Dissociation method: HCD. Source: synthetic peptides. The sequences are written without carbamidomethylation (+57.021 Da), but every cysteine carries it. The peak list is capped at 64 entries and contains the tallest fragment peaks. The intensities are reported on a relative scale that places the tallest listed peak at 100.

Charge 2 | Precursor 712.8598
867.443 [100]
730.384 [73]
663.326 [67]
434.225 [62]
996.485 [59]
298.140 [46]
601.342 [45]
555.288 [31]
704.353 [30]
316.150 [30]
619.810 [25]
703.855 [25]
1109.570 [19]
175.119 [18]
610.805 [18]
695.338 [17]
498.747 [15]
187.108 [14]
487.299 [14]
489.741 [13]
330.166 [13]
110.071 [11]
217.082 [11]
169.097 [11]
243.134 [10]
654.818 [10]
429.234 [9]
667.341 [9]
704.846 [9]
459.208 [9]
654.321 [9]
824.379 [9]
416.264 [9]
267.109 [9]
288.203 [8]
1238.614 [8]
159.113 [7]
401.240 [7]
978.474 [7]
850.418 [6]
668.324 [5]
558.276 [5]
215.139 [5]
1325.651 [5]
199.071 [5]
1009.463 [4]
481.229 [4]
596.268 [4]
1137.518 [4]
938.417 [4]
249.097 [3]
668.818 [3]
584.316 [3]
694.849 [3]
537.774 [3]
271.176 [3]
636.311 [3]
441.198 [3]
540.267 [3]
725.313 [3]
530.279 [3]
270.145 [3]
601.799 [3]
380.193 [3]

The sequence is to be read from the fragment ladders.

The precursor, m/z 712.8598 with charge state 2+, has neutral mass 1423.705 Da.

We read the y series from the C-terminus, starting from water plus a proton (19.018):
y1 175.119: +156.101 = R
y2 288.203: +113.084 = L/I
y3 416.264: +128.061 = Q
y4 487.299: +71.035 = A
y5 601.342: +114.043 = N
y6 730.384: +129.042 = E
y7 867.443: +137.059 = H
y8 996.485: +129.042 = E
y9 1109.570: +113.085 = L/I
y10 1238.614: +129.044 = E
y11 1325.651: +87.037 = S
Mass difference, last y ion to MH+: 99.06 = V

Stepping through the b ions from the N-terminus, beginning from a proton (1.007):
b2 187.108: +186.101 = possibly S + V
b3 316.150: +129.042 = E
b4 429.234: +113.084 = L/I
b5 558.276: +129.042 = E
b6 695.338: +137.062 = H
b7 824.379: +129.041 = E
b8 938.417: +114.038 = N
b9 1009.463: +71.046 = A
b10 1137.518: +128.055 = Q
Gap from the last b ion to MH+ - H2O: 269.18 = possibly L/I + R

Peptide: VSELEHENAQLR | calculated mass: 1423.706 Da. These steps cannot tell L from I.

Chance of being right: 0.99
Fragment ions: 110.071 imm(H); 159.113 a2; 169.097 b2-18; 175.119 y1; 187.108 b2; 199.071 internal SE-18; 215.139 internal EL-28; 217.082 internal SE; 243.134 internal EL; 249.097 internal EH-18; 267.109 internal EH; 271.176 y2-17; 288.203 y2; 298.140 b3-18; 316.150 b3; 330.166 internal SEL; 380.193 internal LEH; 401.240 a4; 416.264 y3; 429.234 b4; 434.225 y7^2; 459.208 internal SELE; 487.299 y4; 489.741 y8-18^2; 498.747 y8^2; 530.279 a5; 540.267 b5-18; 555.288 y9^2; 558.276 b5; 584.316 y5-17; 601.342 y5; 610.805 y10-18^2; 619.810 y10^2; 654.321 y11-18^2; 654.818 y11-17^2; 663.326 y11^2; 667.341 a6; 695.338 b6; 703.855 p-18^2; 704.353 p-17^2; 730.384 y6; 824.379 b7; 850.418 y7-17; 867.443 y7; 938.417 b8; 978.474 y8-18; 996.485 y8; 1009.463 b9; 1109.570 y9; 1137.518 b10; 1238.614 y10; 1325.651 y11